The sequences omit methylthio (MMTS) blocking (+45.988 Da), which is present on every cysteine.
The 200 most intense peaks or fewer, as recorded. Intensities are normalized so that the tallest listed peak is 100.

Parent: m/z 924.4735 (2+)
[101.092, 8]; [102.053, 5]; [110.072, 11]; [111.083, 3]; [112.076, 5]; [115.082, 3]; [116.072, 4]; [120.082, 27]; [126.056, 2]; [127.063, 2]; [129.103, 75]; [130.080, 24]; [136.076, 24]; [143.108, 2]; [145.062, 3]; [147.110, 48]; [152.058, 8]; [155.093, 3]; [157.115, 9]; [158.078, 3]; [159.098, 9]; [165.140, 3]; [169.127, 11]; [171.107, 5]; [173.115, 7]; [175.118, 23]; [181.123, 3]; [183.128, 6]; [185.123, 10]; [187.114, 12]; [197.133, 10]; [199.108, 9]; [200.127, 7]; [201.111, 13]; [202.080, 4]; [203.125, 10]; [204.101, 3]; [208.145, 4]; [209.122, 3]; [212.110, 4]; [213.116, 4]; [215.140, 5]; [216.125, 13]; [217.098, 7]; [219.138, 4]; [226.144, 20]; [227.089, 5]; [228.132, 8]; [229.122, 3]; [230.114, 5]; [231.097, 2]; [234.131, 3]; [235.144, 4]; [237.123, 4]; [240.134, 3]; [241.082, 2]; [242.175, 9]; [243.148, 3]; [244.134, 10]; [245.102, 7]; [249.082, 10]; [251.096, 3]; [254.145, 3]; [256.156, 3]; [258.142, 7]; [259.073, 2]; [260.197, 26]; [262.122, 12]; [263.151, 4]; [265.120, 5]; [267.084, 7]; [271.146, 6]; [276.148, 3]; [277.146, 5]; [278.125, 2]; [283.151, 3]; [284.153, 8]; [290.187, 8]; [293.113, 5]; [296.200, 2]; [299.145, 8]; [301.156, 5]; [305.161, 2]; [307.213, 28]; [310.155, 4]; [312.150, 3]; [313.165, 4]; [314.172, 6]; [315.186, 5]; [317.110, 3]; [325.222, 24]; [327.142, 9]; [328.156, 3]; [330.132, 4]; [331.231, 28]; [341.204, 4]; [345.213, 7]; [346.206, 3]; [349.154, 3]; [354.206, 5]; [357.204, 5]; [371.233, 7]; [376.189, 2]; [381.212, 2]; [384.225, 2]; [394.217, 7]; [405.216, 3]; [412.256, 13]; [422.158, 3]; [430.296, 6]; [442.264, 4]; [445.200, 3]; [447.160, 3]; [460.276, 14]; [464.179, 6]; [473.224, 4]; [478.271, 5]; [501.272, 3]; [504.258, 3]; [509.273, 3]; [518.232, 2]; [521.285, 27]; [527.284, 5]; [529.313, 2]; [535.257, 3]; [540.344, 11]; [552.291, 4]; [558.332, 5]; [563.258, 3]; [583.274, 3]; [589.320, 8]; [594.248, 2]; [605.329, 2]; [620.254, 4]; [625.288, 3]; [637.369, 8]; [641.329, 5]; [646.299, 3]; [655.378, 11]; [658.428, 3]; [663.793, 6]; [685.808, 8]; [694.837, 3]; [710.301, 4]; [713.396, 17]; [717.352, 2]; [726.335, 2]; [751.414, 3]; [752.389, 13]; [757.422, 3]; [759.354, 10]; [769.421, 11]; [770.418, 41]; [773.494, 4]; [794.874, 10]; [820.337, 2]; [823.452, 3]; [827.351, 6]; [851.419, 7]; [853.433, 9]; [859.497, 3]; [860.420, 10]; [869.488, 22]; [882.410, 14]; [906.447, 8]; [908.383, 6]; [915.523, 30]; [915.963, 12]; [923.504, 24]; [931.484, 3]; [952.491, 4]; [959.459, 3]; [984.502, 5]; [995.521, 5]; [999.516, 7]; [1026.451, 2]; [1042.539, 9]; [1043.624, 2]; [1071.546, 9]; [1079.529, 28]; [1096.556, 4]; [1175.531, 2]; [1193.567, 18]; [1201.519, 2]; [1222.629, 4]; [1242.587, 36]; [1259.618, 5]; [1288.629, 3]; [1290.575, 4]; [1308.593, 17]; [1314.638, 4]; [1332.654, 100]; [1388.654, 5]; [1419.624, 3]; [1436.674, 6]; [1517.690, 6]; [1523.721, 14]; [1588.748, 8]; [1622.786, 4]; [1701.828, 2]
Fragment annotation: 147.110 (y1) | 260.197 (y2) | 331.231 (y3) | 460.276 (y4) | 589.320 (y5) | 752.389 (y6) | 853.433 (y7) | 1079.529 (y9) | 1193.567 (y10) | 1308.593 (y11) | 1436.674 (y12) | 1523.721 (y13) | 1622.786 (y14) | 860.420 (y15++) | 325.222 (b3) | 412.256 (b4) | 540.344 (b5) | 655.378 (b6) | 769.421 (b7) | 995.521 (b9) | 1096.556 (b10) | 1259.618 (b11) | 1388.654 (b12) | 694.837 (b12++) | 1517.690 (b13) | 759.354 (b13++) | 1588.748 (b14) | 794.874 (b14++) | 1701.828 (b15) | 851.419 (b15++) | 129.103 (y1-H2O) | 442.264 (y4-H2O) | 1290.575 (y11-H2O) | 646.299 (y11-NH3++) | 208.145 (b2-H2O) | 307.213 (b3-H2O) | 637.369 (b6-H2O) | 751.414 (b7-H2O) | 1242.587 (b11-NH3) | 915.963 (p-NH3++) | 314.172 (EAL internal) | 330.132 (EEA internal) | 422.158 (YEE internal) | 445.200 (SKDN internal) | 527.284 (PVSKD internal) | 620.254 (PETYE internal) | 641.329 (PVSKDN internal) | 136.076 (Y immonium)
Interpretation: KPVSKDNPETYEEALK
Match confidence: confident
Mods: none | Calculated monoisotopic mass: 1846.9313 Da | Mass error: +0.6 ppm | Explained intensity: 37% | Observed mass: 1846.932 Da

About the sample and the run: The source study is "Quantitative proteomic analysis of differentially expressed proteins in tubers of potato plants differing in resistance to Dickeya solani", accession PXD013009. organism=Solanum tuberosum. Recorded for this sample: material: tuber tissue. Protease for the digest: trypsin. For these measurements the instrument was Q Exactive.